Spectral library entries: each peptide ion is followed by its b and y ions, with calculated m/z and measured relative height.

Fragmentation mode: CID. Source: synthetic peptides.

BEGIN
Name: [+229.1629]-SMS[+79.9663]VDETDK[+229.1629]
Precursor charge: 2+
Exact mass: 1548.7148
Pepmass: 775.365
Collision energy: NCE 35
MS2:
  317.2022; I=1.0 (b1)
  376.2757; I=100.0 (y1)
  448.2427; I=2.0 (b2)
  491.3027; I=2.0 (y2)
  592.3503; I=5.0 (y3)
  615.2411; I=1.0 (b3)
  617.2672; I=7.0 (y8++)
  721.3929; I=10.0 (y4)
  829.3364; I=5.0 (b5)
  836.4199; I=4.0 (y5)
  935.4883; I=8.0 (y6)
  958.3790; I=4.0 (b6)
  1174.4536; I=6.0 (b8)
END

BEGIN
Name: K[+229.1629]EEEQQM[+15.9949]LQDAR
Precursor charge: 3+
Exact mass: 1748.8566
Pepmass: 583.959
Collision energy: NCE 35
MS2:
  175.1190; I=10.9 (y1)
  244.1575; I=3.1 (b2++)
  245.1244; I=12.5 (y4++)
  246.1561; I=17.2 (y2)
  308.6788; I=1.6 (b3++)
  361.1830; I=50.0 (y3)
  373.2001; I=10.9 (b4++)
  375.1842; I=9.4 (y6++)
  437.2294; I=31.2 (b5++)
  439.2134; I=20.3 (y7++)
  487.3078; I=39.1 (b2)
  489.2416; I=42.2 (y4)
  501.2587; I=45.3 (b6++)
  503.2427; I=23.4 (y8++)
  567.7640; I=51.6 (y9++)
  602.3256; I=39.1 (y5)
  616.3503; I=17.2 (b3)
  631.3184; I=45.3 (b8++)
  632.2853; I=14.1 (y10++)
  695.3477; I=100.0 (b9++)
  696.8066; I=10.9 (y11++)
  745.3929; I=17.2 (b4)
  749.3610; I=29.7 (y6)
  752.8612; I=53.1 (b10++)
  788.3798; I=40.6 (b11++)
  873.4515; I=9.4 (b5)
  877.4196; I=12.5 (y7)
  1001.5101; I=1.6 (b6)
  1005.4782; I=6.2 (y8)
END

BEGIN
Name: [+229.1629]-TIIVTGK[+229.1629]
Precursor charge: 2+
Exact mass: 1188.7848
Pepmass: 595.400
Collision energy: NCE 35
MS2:
  331.2179; I=42.0 (b1)
  376.2757; I=24.0 (y1)
  433.2972; I=51.0 (y2)
  444.3019; I=70.0 (b2)
  534.3448; I=98.0 (y3)
  557.3860; I=89.0 (b3)
  633.4133; I=100.0 (y4)
  656.4544; I=61.0 (b4)
  746.4974; I=96.0 (y5)
  757.5021; I=25.0 (b5)
  814.5236; I=33.0 (b6)
  859.5814; I=54.0 (y6)
END

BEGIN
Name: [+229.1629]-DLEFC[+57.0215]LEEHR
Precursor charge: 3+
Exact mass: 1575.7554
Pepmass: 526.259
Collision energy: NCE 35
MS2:
  156.5926; I=2.0 (y2++)
  175.1190; I=12.0 (y1)
  221.1139; I=1.0 (y3++)
  285.6352; I=3.0 (y4++)
  312.1779; I=30.0 (y2)
  342.1772; I=16.0 (y5++)
  345.1971; I=7.0 (b1)
  422.1925; I=27.0 (y6++)
  441.2205; I=36.0 (y3)
  458.2812; I=30.0 (b2)
  495.7267; I=49.0 (y7++)
  560.2480; I=3.0 (y8++)
  570.2631; I=92.0 (y4)
  587.3238; I=100.0 (b3)
  616.7900; I=9.0 (y9++)
  683.3471; I=70.0 (y5)
  701.8292; I=27.0 (b9++)
  734.3922; I=53.0 (b4)
  843.3777; I=16.0 (y6)
  894.4229; I=32.0 (b5)
  990.4462; I=2.0 (y7)
  1007.5070; I=5.0 (b6)
  1136.5496; I=2.0 (b7)
  1265.5922; I=4.0 (b8)
END

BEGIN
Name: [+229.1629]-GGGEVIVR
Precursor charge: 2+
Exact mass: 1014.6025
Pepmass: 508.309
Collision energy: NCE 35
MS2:
  175.1190; I=42.0 (y1)
  274.1874; I=3.0 (y2)
  287.1917; I=6.0 (b1)
  336.7056; I=1.0 (y6++)
  344.2131; I=2.0 (b2)
  365.2163; I=4.0 (y7++)
  387.2714; I=4.0 (y3)
  401.2346; I=4.0 (b3)
  486.3398; I=79.0 (y4)
  530.2772; I=50.0 (b4)
  615.3824; I=2.0 (y5)
  629.3456; I=73.0 (b5)
  672.4039; I=3.0 (y6)
  729.4254; I=8.0 (y7)
  742.4297; I=100.0 (b6)
  841.4981; I=67.0 (b7)
END

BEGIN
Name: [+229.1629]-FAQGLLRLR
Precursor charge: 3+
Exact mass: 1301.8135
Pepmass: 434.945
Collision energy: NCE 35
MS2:
  175.1190; I=24.0 (y1)
  222.6557; I=1.0 (y3++)
  279.1977; I=5.0 (y4++)
  288.2030; I=25.0 (y2)
  335.7398; I=6.0 (y5++)
  364.2505; I=7.0 (y6++)
  377.2386; I=16.0 (b1)
  428.2798; I=4.0 (y7++)
  444.3041; I=4.0 (y3)
  448.2757; I=35.0 (b2)
  463.7983; I=23.0 (y8++)
  508.3161; I=100.0 (b7++)
  557.3882; I=13.0 (y4)
  564.8582; I=32.0 (b8++)
  576.3343; I=14.0 (b3)
  633.3558; I=58.0 (b4)
  670.4722; I=2.0 (y5)
  727.4937; I=3.0 (y6)
  746.4398; I=16.0 (b5)
  859.5239; I=3.0 (b6)
END

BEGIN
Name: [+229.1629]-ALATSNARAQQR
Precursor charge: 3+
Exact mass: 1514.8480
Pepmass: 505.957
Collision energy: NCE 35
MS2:
  175.1190; I=24.0 (y1)
  216.1217; I=1.0 (y3++)
  251.6402; I=3.0 (y4++)
  301.2073; I=15.0 (b1)
  303.1775; I=8.0 (y2)
  329.6908; I=3.0 (y5++)
  365.2094; I=10.0 (y6++)
  414.2914; I=27.0 (b2)
  422.2308; I=7.0 (y7++)
  431.2361; I=19.0 (y3)
  465.7468; I=13.0 (y8++)
  485.3285; I=93.0 (b3)
  502.2732; I=4.0 (y4)
  507.7983; I=1.0 (b8++)
  516.2707; I=9.0 (y9++)
  543.3169; I=14.0 (b9++)
  551.7892; I=22.0 (y10++)
  586.3762; I=28.0 (b4)
  607.3462; I=50.0 (b10++)
  608.3312; I=57.0 (y11++)
  658.3743; I=10.0 (y5)
  671.3754; I=100.0 (b11++)
  673.4082; I=18.0 (b5)
  729.4114; I=2.0 (y6)
  787.4511; I=10.0 (b6)
  858.4882; I=5.0 (b7)
  1014.5894; I=2.0 (b8)
  1085.6265; I=1.0 (b9)
END